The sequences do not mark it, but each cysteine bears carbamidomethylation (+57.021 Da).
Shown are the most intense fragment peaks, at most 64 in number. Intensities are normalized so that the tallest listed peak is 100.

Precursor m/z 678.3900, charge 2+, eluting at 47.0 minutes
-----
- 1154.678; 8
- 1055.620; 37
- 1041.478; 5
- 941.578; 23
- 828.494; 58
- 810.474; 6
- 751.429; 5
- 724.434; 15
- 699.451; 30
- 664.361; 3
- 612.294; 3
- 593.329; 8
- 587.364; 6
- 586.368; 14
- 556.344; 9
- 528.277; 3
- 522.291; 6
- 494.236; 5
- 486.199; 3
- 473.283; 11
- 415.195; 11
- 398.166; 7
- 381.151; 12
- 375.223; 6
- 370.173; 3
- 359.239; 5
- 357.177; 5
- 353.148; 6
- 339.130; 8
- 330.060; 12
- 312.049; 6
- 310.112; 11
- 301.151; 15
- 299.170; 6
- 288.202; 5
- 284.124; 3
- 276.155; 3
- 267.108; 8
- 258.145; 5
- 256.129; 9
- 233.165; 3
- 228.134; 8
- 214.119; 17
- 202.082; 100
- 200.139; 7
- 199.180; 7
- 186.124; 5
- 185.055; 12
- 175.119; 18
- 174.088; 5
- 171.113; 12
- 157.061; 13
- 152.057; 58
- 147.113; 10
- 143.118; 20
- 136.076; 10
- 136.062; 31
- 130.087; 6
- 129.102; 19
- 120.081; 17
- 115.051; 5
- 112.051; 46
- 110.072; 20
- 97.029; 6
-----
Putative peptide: SNVNIELLNALR
Confidence: 0.90
PTMs: none
Formula: C58H102N18O19
Monoisotopic mass: 1354.7569 Da
Error: +6.3 ppm
Explained intensity: 48%
Protein match: Transforming growth factor-beta-induced protein ig-h3 (TGFBI, Q15582)
Protein positions: 161-172
Protein's organism: Homo sapiens
Observed mass: 1354.765 Da
Peaks accounted for: 174.088 (a2) | 175.119 (y1) | 185.055 (b2-17) | 186.124 (int NV-28) | 200.139 (int NI-28) | 202.082 (b2) | 214.119 (int NV) | 228.134 (int NI) | 284.124 (b3-17) | 288.202 (y2) | 299.170 (int LNA) | 301.151 (b3) | 357.177 (int NIE) | 359.239 (y3) | 398.166 (b4-17) | 415.195 (b4) | 473.283 (y4) | 528.277 (b5) | 586.368 (y5) | 699.451 (y6) | 828.494 (y7) | 941.578 (y8) | 1055.620 (y9) | 1154.678 (y10)

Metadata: Sample from Homo sapiens. Conditions of this sample: material: lung tissue; clinical group: lung squamous cell carcinoma tumor; method: label-free LC-MS/MS, Q Exactive, basic reversed-phase fractionation; fraction: bRPLC fraction 05. Dissociation method: HCD.